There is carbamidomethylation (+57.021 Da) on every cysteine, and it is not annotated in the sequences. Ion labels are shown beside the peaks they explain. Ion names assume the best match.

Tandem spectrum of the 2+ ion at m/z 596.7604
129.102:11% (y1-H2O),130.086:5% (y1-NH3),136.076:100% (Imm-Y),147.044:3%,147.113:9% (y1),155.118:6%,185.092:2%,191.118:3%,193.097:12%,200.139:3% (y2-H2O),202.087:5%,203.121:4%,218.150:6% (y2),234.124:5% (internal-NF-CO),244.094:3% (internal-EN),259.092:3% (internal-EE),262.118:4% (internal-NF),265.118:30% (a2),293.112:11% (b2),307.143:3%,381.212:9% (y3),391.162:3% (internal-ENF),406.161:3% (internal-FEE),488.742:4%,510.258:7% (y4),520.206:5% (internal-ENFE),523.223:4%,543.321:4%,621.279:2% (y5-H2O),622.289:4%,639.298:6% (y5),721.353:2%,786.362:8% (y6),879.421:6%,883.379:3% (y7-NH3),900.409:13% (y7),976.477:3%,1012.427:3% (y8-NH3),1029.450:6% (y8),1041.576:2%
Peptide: YENFEEYAK 99%
Mods: none
Theoretical neutral mass: 1191.5084 Da
Precursor error: -1.8 ppm
Cleavages seen: 8 of 8
Observed mass: 1191.506 Da
Stretches of unproven order: none

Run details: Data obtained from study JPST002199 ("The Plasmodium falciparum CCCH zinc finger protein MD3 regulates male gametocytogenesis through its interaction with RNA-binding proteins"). Sample details: organism: Plasmodium falciparum. Digestion protease: trypsin. Fragmented by HCD.